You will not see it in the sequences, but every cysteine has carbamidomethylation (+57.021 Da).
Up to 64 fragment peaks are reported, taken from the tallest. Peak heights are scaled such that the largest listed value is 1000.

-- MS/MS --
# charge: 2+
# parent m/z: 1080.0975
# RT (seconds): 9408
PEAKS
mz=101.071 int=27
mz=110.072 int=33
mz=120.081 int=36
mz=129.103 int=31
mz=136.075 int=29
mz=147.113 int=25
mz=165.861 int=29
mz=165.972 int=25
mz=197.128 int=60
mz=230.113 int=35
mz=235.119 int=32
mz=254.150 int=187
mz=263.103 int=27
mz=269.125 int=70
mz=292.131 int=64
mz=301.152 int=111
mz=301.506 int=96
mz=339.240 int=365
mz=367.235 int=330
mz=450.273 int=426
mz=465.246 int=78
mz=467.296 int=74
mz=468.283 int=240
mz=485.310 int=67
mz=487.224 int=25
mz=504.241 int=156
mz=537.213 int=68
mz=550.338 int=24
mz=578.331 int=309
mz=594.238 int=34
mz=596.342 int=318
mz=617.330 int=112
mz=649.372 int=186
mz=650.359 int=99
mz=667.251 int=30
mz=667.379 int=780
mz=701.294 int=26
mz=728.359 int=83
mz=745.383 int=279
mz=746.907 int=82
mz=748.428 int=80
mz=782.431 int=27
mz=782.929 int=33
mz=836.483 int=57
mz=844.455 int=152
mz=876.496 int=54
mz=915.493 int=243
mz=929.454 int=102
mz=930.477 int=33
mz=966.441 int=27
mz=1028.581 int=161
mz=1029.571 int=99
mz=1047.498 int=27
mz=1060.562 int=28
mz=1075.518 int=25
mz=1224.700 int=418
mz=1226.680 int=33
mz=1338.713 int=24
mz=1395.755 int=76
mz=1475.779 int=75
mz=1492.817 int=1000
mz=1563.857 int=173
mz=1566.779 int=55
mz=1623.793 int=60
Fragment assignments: imm(Q) = 101.07 | y_1-H2O = 129.10 | y_1 = 147.11 | b_2 = 197.13 | int(TQ) = 230.11 | b_3 = 254.15 | int(PGN) = 269.13 | int(TQA) = 301.15 | a_4 = 339.24 | b_4 = 367.24 | b_5-H2O = 450.27 | int(PGNPV) = 465.25 | b_5 = 468.28 | y_4 = 504.24 | b_6-H2O = 578.33 | b_6 = 596.34 | y_5 = 617.33 | b_7-H2O = 649.37 | b_7-NH3 = 650.36 | b_7 = 667.38 | y_6-NH3 = 728.36 | y_6 = 745.38 | y_14²⁺ = 746.91 | y_15²⁺ = 782.43 | y_15²⁺ M+1 = 782.93 | y_7 = 844.46 | y_8 = 915.49 | y_9 = 1028.58 | y_11 = 1224.70 | b_13-H2O = 1226.68 | y_13 = 1395.76 | y_14-NH3 = 1475.78 | y_14 = 1492.82 | y_15 = 1563.86
Possible sequences:
1. (+26)-LGGLTQAPGNPVLAVQINQDK, 0.85
PTMs: an acetaldehyde adduct on the N-terminus
Theoretical neutral mass: 2158.1746 Da
Matched intensity: 83%
Bonds covered: 15 of 20
Order not fixed by the main ion series: L1-G2, G9-N10, P11-V12, N18-D20

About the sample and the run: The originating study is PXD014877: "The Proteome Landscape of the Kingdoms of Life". Sample details: organism: Gallus gallus; fraction: high-pH fraction 7. enzyme=trypsin. The instrument in this experiment was Q Exactive; ions were fragmented by HCD.